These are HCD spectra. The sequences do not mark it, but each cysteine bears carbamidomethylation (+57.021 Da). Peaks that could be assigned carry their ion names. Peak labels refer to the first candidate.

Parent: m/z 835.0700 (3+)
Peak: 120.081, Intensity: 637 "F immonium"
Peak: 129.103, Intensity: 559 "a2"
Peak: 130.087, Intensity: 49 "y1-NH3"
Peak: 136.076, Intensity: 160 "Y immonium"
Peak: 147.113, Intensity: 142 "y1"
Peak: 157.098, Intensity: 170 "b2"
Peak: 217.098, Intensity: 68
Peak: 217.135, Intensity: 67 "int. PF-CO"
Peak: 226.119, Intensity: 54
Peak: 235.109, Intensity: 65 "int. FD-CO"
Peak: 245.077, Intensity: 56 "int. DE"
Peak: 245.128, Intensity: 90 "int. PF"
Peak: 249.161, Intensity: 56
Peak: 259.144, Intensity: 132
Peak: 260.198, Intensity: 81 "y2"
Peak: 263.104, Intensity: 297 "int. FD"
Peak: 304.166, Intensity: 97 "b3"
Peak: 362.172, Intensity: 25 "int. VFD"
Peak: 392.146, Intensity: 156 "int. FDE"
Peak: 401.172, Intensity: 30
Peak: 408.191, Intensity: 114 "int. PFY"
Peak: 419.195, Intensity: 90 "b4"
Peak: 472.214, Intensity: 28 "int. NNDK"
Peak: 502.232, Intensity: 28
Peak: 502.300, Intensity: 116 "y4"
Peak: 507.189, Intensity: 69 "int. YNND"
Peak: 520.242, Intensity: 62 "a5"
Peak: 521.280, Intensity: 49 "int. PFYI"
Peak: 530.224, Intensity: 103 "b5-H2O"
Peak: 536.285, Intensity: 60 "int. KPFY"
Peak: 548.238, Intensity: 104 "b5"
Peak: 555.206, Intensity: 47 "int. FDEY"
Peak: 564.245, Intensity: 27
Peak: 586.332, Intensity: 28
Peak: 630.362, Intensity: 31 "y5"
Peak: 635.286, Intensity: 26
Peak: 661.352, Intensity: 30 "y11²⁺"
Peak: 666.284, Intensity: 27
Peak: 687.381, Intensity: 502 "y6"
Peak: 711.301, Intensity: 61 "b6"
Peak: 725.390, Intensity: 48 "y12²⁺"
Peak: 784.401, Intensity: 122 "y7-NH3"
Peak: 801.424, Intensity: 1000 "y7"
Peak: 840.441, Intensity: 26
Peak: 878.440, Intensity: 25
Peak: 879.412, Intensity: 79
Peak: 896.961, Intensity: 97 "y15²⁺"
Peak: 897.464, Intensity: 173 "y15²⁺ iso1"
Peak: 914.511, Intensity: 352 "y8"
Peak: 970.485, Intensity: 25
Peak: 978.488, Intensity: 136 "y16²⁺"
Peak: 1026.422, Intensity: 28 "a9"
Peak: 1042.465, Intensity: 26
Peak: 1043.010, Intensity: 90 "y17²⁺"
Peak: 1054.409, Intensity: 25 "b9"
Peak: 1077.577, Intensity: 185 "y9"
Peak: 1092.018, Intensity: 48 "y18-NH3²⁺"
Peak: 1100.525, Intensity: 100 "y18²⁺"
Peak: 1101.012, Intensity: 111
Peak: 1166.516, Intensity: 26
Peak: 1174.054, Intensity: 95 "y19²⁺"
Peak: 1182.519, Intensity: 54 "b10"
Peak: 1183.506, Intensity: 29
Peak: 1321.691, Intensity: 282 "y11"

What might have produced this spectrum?
GVFDEYNNDKPFYINGQNQIK, probability 99%